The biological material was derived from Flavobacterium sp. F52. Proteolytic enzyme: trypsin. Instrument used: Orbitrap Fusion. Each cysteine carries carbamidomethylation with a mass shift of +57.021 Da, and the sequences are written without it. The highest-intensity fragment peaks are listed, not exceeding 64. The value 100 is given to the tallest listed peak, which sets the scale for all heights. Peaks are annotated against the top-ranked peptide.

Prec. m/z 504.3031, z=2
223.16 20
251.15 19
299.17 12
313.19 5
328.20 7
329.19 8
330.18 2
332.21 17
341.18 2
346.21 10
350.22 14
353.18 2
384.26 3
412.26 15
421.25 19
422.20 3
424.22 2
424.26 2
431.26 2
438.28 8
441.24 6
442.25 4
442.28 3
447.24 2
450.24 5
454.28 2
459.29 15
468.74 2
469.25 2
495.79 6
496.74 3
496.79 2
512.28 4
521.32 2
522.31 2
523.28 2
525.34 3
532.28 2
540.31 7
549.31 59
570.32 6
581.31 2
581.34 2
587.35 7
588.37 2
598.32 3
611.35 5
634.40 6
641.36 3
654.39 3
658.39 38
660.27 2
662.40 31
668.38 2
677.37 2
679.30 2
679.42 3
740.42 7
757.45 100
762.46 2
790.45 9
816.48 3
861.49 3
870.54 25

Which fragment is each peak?
y7 = 757.45, b5 = 549.31, y6 = 658.39, b6 = 662.40, y8 = 870.54, a2 = 223.16, b4 = 421.25, b2 = 251.15, b3-H2O = 332.21, internal IVAQ = 412.26, y4 = 459.29, b3 = 350.22, internal VAQ = 299.17, y3 = 346.21, b7 = 790.45, y5 = 587.35, y3-H2O = 328.20, y7-NH3 = 740.42, y5-NH3 = 570.32, a6 = 634.40, parent-NH3(2+) = 495.79, internal AQLQ = 441.24, internal AQL = 313.19, b8 = 861.49, y6-NH3 = 641.36, a5 = 521.32, b5-NH3 = 532.28, a7 = 762.46

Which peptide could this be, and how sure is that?
HIVAQLQAK
Match probability: 99%

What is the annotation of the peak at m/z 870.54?
Assignment for m/z 870.54: y8, i.e. the last 8 residues (IVAQLQAK), charge 1+.

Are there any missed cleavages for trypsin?
No.